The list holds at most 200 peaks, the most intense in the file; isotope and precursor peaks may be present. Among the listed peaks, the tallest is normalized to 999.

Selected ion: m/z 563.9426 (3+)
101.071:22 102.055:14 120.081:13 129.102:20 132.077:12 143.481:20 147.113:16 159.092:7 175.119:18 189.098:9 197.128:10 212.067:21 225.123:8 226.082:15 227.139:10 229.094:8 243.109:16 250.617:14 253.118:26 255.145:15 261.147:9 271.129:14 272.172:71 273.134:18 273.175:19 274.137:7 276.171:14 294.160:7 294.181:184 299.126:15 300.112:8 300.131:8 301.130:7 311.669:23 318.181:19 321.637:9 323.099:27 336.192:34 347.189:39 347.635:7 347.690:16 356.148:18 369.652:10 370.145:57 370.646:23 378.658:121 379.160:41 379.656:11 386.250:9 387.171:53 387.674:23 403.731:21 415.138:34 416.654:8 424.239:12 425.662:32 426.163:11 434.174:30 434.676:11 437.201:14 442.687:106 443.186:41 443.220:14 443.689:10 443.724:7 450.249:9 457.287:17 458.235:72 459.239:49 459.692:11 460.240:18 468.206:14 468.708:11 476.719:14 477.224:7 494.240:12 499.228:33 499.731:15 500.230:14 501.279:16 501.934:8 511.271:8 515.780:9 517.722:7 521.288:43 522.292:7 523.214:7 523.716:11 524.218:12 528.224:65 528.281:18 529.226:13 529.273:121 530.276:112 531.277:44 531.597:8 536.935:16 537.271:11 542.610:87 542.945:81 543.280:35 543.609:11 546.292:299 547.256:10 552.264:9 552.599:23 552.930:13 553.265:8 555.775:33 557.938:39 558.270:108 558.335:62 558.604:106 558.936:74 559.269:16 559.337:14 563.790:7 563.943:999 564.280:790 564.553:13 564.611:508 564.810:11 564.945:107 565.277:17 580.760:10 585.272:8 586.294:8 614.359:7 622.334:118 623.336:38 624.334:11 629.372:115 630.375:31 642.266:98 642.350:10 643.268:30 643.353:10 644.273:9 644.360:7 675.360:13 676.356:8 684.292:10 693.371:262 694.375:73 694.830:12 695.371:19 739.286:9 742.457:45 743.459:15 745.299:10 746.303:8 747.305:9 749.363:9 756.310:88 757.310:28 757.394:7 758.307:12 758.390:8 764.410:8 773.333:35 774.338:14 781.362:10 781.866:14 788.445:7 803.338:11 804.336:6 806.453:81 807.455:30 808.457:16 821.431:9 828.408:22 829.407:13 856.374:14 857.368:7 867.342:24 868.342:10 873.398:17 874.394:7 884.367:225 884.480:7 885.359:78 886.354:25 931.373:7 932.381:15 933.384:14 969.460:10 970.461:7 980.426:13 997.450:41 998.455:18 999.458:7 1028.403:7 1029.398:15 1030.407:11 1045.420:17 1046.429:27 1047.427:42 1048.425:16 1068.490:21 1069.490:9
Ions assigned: 563.943: precursor³⁺; 564.280: precursor³⁺ 13C; 564.611: precursor³⁺ 13C2; 693.371: y6; 884.367: b7; 378.658: b6²⁺; 622.334: y5; 629.372: y6-CH4SO; 558.270: precursor-NH3³⁺; 564.945: precursor³⁺ 13C3; 442.687: b7²⁺; 558.604: precursor-NH3³⁺ 13C; 642.266: b5; 756.310: b6; 542.610: precursor-CH4SO³⁺; 542.945: precursor-CH4SO³⁺ 13C; 806.453: y7; 558.936: precursor-NH3³⁺ 13C2; 694.375: y6 13C; 528.224: b4; 558.335: y5-CH4SO; 370.145: b6-NH3²⁺; 742.457: y7-CH4SO; 521.288: y4; 443.186: b7²⁺ 13C; 997.450: b8; 379.160: b6²⁺ 13C; 557.938: precursor-H2O³⁺; 347.189: y6²⁺; 623.336: y5 13C; 543.280: precursor-CH4SO³⁺ 13C2; 415.138: b3; 499.228: b8²⁺; 630.375: y6-CH4SO 13C; 434.174: b7-NH3²⁺; 643.268: b5 13C; 807.455: y7 13C; 757.310: b6 13C; 867.342: b7-NH3; 311.669: y5²⁺; 370.646: b6-NH3²⁺ 13C; 101.071: imm(Q); 403.731: y7²⁺; 1068.490: b9; 129.102: y1-H2O; 998.455: b8 13C; 457.287: y4-CH4SO; 243.109: int(NQ); 808.457: y7 13C2; 559.269: precursor-NH3³⁺ 13C3; 147.113: y1; 347.690: y6²⁺ 13C; 499.731: b8²⁺ 13C; 743.459: y7-CH4SO 13C; 500.230: a4; 856.374: a7; 529.226: b4 13C; 980.426: b8-NH3; 675.360: y6-H2O; 758.307: b6 13C2; 434.676: b7-NH3²⁺ 13C; 624.334: y5 13C2; 868.342: b7-NH3 13C; 369.652: b6-H2O²⁺; 969.460: a8; 443.689: b7²⁺ 13C2; 739.286: b6-NH3; 644.273: b5 13C2; 321.637: b5²⁺; 261.147: y4²⁺; 1069.490: b9 13C; 450.249: y3; 515.780: y9-H2O²⁺; 386.250: y3-CH4SO; 300.112: b2; 229.094: int(NN); 585.272: b10²⁺; 788.445: y7-H2O; 999.458: b8 13C2; 970.461: a8 13C; 522.292: y4 13C
Assignment: C(pyrocam)RDLNNQLATAM(ox)RK
Estimated confidence: fair, 70%

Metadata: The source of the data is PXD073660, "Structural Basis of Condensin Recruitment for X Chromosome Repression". The biological source of the sample is Caenorhabditis elegans. Sample details: treatment: BS3 cross-linking; dose: 0.5 mM BS3; extract: in-gel trypsin digest of cross-linked bands. The proteins had been digested by trypsin. Measured on Orbitrap Ascend.